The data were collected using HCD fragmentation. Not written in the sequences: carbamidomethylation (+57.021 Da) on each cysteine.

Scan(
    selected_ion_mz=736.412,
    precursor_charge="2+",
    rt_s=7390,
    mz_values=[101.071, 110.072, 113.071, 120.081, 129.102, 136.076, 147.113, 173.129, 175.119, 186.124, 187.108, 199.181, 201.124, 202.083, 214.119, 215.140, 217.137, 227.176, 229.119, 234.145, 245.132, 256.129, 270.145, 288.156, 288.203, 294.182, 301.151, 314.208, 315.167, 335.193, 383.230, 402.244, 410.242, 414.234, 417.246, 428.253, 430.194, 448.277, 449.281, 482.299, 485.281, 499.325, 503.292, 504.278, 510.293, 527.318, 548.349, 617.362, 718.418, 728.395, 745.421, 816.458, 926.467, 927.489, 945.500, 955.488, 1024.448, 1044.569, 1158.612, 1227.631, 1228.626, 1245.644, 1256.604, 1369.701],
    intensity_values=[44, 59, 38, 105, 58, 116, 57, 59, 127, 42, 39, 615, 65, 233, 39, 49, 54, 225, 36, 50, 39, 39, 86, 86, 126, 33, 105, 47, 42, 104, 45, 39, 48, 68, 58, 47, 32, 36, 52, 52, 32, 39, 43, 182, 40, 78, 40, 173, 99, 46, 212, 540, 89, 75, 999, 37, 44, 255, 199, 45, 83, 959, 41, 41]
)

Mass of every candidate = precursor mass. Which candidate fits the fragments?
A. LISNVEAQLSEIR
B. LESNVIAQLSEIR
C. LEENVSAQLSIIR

The peptide is LISNVEAQLSEIR (A). Matched b and y ion counts: 15 for A, 7 for B and 2 for C.

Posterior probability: 99%
Fragment annotation: Q immonium (101.07); int IS-CO (173.13); y1 (175.12); int NV-CO (186.12); a2 (199.18); int IS (201.12); int SN (202.08); int NV (214.12); b2 (227.18); int VE (229.12); y2 (288.20); int SNV (301.15); b3 (314.21); int ISN (315.17); b4-H2O (410.24); int ISNV (414.23); y3 (417.25); b4 (428.25); int SNVE (430.19); a5 (499.33); y4 (504.28); b5-NH3 (510.29); b5 (527.32); y5 (617.36); y6-NH3 (728.40); y6 (745.42); y7 (816.46); y8-H2O (927.49); y8 (945.50); y9 (1044.57); y10 (1158.61); y11-H2O (1227.63); y11-NH3 (1228.63); y11 (1245.64)